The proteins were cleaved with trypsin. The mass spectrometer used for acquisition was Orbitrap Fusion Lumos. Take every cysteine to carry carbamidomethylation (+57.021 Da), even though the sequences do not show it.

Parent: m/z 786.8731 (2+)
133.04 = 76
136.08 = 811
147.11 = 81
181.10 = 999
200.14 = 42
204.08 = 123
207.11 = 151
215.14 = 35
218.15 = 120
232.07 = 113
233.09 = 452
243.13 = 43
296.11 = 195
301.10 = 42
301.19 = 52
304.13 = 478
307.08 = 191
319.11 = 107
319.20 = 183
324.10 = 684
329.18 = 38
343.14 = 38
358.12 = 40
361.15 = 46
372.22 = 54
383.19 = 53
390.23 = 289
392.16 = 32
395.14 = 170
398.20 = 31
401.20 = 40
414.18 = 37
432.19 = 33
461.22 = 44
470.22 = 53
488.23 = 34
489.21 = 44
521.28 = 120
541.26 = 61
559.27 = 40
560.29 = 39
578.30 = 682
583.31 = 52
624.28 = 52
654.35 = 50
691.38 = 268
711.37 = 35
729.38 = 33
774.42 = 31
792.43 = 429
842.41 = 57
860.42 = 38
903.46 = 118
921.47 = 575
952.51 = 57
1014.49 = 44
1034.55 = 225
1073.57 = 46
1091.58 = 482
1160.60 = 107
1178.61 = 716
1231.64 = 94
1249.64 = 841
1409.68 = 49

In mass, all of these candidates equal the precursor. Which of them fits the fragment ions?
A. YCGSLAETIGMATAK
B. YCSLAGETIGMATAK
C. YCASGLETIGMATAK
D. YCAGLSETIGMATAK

YCASGLETIGMATAK, listed as C. Matched fragment ions of the b and y series: 12 for A, 12 for B, 16 for C and 14 for D.

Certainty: 99%
Annotated peaks:
ion	m/z
C(cam) immonium	133.04
Y immonium	136.08
y(1)	147.11
y(2)-H2O	200.14
internal-CA-CO	204.08
internal-TI	215.14
y(2)	218.15
internal-CA	232.07
internal-LE	243.13
a(2)	296.11
internal-CAS-H2O	301.10
y(3)-H2O	301.19
internal-CAS	319.11
y(3)	319.20
b(2)	324.10
internal-ASGL	329.18
internal-GMAT	361.15
y(4)-H2O	372.22
y(4)	390.23
b(3)	395.14
internal-GLET	401.20
y(5)	521.28
y(6)-H2O	560.29
y(6)	578.30
y(7)	691.38
y(8)-H2O	774.42
y(8)	792.43
y(9)-H2O	903.46
y(9)	921.47
y(10)	1034.55
y(11)-H2O	1073.57
y(11)	1091.58
y(12)-H2O	1160.60
y(12)	1178.61
y(13)-H2O	1231.64
y(13)	1249.64
y(14)	1409.68